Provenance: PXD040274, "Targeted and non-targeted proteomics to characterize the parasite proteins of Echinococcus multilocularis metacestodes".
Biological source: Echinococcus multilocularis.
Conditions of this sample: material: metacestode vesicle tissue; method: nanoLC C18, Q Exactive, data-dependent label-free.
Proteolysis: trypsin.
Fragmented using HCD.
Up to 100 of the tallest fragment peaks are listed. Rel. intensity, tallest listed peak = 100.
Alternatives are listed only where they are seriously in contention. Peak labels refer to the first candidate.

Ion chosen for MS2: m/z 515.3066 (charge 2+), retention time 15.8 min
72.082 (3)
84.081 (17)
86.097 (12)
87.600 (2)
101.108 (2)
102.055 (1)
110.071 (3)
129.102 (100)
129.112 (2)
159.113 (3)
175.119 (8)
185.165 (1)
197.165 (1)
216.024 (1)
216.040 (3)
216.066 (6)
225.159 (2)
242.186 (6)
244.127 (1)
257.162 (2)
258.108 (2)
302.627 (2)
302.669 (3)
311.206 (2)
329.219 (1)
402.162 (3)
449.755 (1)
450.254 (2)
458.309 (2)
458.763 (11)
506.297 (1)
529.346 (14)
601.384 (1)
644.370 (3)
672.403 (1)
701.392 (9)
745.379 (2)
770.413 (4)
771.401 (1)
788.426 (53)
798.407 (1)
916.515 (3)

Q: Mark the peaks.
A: 175.119 [y1] | 458.309 [y4] | 529.346 [y5] | 644.370 [y6] | 701.392 [y7] | 788.426 [y8] | 916.515 [y9] | 458.763 [y9(2+)] | 242.186 [b2] | 329.219 [b3] | 257.162 [y2-NH3] | 770.413 [y8-H2O] | 771.401 [y8-NH3] | 449.755 [y9-H2O(2+)] | 450.254 [y9-NH3(2+)] | 225.159 [b2-NH3] | 311.206 [b3-H2O] | 506.297 [precursor-H2O(2+)] | 258.108 [internal DAA] | 72.082 [immonium V] | 84.081 [immonium K-NH3] | 86.097 [immonium L/I] | 101.108 [immonium K]

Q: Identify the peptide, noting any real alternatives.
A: IKSGDAAIVR (99%)

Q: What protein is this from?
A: Elongation factor 1-alpha (EmuJ_000982200, A0A068YIV7), residues 407 to 416; it is shared, with other genes numbering 1.